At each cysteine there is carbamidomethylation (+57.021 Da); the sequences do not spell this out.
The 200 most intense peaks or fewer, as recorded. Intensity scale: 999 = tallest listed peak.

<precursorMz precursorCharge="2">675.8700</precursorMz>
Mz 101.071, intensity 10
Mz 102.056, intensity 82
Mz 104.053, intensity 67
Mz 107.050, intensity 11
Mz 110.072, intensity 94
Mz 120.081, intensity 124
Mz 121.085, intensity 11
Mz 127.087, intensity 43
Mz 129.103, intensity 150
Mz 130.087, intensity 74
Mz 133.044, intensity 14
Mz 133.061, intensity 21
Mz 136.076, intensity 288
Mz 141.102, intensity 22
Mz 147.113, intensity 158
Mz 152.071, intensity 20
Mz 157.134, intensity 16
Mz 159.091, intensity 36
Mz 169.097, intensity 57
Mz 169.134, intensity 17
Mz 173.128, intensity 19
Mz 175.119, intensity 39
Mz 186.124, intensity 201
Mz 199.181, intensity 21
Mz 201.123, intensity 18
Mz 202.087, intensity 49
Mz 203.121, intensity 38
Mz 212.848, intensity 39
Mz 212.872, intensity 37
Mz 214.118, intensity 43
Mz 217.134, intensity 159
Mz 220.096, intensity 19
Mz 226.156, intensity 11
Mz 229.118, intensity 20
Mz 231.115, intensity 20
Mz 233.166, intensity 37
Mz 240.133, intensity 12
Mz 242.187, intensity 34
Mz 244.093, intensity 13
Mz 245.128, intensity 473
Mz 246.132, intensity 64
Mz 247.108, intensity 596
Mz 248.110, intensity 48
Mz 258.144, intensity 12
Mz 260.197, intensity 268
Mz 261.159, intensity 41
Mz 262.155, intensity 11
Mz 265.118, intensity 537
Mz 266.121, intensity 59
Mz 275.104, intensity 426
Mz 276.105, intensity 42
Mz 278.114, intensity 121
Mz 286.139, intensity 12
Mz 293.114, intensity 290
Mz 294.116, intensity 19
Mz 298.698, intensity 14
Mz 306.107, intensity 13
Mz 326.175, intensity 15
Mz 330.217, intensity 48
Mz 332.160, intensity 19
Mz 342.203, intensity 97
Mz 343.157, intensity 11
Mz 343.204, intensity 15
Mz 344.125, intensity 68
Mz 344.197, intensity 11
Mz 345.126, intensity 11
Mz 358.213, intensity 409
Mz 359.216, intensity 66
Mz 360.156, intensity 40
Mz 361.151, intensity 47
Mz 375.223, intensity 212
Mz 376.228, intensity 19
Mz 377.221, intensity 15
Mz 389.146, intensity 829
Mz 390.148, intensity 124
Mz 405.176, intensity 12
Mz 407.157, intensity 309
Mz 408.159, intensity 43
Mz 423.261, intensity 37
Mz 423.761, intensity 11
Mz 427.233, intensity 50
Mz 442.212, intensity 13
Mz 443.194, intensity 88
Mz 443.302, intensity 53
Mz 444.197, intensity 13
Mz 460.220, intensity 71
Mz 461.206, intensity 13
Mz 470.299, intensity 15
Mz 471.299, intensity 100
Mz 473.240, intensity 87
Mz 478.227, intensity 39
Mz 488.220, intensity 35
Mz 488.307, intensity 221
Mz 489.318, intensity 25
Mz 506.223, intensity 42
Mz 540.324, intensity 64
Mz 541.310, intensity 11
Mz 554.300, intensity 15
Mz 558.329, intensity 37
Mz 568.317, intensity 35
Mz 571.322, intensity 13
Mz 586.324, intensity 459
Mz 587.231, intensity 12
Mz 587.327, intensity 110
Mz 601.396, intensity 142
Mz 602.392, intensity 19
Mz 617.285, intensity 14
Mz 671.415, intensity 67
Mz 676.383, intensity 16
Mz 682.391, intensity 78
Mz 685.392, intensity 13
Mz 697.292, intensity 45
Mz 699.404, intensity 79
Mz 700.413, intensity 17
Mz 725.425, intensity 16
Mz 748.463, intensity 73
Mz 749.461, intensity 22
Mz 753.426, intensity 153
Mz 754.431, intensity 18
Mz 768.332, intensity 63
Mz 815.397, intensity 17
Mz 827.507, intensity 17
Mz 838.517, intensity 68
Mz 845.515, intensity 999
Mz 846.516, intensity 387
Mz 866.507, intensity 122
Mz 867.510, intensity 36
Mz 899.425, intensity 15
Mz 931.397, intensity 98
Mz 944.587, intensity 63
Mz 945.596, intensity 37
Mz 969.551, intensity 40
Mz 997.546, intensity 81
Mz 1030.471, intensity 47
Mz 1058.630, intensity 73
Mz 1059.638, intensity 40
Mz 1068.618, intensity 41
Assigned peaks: 147.113 -> y1; 260.197 -> y2; 375.223 -> y3; 488.307 -> y4; 601.396 -> y5; 748.463 -> y6; 845.515 -> y7; 423.261 -> y7^2; 944.587 -> y8; 1058.630 -> y9; 293.114 -> b2; 407.157 -> b3; 506.223 -> b4; 129.103 -> y1-H2O; 130.087 -> y1-NH3; 242.187 -> y2-H2O; 470.299 -> y4-H2O; 827.507 -> y7-H2O; 275.104 -> b2-H2O; 389.146 -> b3-H2O; 488.220 -> b4-H2O; 102.056 -> a1; 265.118 -> a2; 478.227 -> a4; 186.124 -> NV-CO internal; 201.123 -> ID-CO internal; 214.118 -> NV internal; 217.134 -> PF-CO internal; 229.118 -> ID internal; 233.166 -> FI-CO internal; 245.128 -> PF internal; 261.159 -> FI internal; 278.114 -> YN internal; 342.203 -> IID internal; 344.197 -> VPF internal; 358.213 -> PFI internal; 471.299 -> PFII internal; 586.324 -> PFIID internal; 699.404 -> PFIIDL internal; 120.081 -> imm. F; 136.076 -> imm. Y; 121.085 -> imm. F+i; 246.132 -> PF internal+i; 266.121 -> a2+i; 276.105 -> b2-H2O+i; 294.116 -> b2+i; 343.204 -> IID internal+i; 359.216 -> PFI internal+i; 376.228 -> y3+i; 390.148 -> b3-H2O+i; 408.159 -> b3+i; 423.761 -> y7^2+i; 587.327 -> PFIID internal+i; 700.413 -> PFIIDL internal+i; 749.461 -> y6+i; 846.516 -> y7+i; 945.596 -> y8+i; 1059.638 -> y9+i
Suggested sequence: EYNVPFIIDLK (0.99)
Mods: none
Monoisotopic mass: 1349.7231 Da
Precursor error: +1.7 ppm
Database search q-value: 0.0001
Taxon: Dreissena polymorpha
Measured neutral mass: 1349.725 Da
Residues whose order the peaks leave open: E1-Y2

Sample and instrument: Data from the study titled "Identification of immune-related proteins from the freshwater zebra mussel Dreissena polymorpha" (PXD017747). In terms of species, the sample is from Dreissena polymorpha. Protein cleavage by trypsin. Instrument = Q Exactive HF.